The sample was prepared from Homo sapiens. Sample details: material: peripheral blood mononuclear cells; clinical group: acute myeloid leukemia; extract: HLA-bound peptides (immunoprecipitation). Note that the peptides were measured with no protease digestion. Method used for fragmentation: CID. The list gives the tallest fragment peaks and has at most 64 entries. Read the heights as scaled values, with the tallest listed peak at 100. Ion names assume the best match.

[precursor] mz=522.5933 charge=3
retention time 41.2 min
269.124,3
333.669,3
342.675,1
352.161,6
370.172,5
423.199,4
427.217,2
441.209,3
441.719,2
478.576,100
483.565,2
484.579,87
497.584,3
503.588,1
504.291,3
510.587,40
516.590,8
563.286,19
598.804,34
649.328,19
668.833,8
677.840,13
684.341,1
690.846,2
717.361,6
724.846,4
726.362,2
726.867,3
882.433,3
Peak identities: y8 882.433; y8++ 441.719; y10++ +SR 563.286; y11++ +A 598.804; y12++ +T 649.328; y13++ +G 677.840; y14++ +P 726.362; y14+++ 484.579; y15+++ +G 503.588; b4 269.124; b5 +T 370.172; b6 +A 441.209; b8 +SR 684.341; b8++ 342.675; b15++ 724.846; y13-H2O++ 668.833; y14-H2O++ 717.361; b5-H2O 352.161; b6-H2O 423.199; b8-H2O++ 333.669; p-H2O+++ 516.590; y14++ 13C 726.867
Proposed peptide: GGPGTASRPSSSRSYV
Confidence: 0.90
Theoretical neutral mass: 1564.7594 Da
Backbone bonds with an ion: 8 of 15
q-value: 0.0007
Protein: Vimentin (VIM, P08670)
Location: 16-31
Observed mass: 1564.758 Da
Order not shown by the fragments: S7-R8, P9-Y15